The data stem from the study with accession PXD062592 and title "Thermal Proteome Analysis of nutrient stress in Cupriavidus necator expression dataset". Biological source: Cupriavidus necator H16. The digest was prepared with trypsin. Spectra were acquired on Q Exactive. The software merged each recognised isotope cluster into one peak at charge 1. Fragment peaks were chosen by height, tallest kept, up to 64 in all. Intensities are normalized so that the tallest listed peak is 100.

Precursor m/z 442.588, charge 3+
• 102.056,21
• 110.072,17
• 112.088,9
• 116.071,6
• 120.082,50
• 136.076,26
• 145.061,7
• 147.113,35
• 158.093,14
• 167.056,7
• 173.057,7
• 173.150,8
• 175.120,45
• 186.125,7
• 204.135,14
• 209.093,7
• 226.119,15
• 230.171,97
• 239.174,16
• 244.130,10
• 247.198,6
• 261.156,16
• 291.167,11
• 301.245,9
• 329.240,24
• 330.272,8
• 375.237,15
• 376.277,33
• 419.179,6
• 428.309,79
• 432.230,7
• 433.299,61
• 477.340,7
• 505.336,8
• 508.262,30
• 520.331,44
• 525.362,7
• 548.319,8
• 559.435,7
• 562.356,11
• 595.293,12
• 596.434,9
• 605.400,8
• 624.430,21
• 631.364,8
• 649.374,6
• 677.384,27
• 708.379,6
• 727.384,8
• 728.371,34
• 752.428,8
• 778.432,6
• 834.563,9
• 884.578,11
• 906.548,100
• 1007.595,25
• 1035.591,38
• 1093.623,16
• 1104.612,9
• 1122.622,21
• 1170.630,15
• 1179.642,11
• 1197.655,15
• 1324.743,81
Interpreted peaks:
  376.28 y1
  433.30 y2
  520.33 y3
  649.37 y4
  505.34 b2
  562.36 b3
  677.38 b4
  631.36 y4-H2O
  330.27 a1
  477.34 a2
  102.06 Imm-E
  120.08 Imm-F
  230.17 cleaved tag
Top candidate: K[TMT6plex]FGDESGK[TMT6plex] (confidence 80%); else [TMT6plex]-KFGDESGK[TMT6plex] (confidence 10%)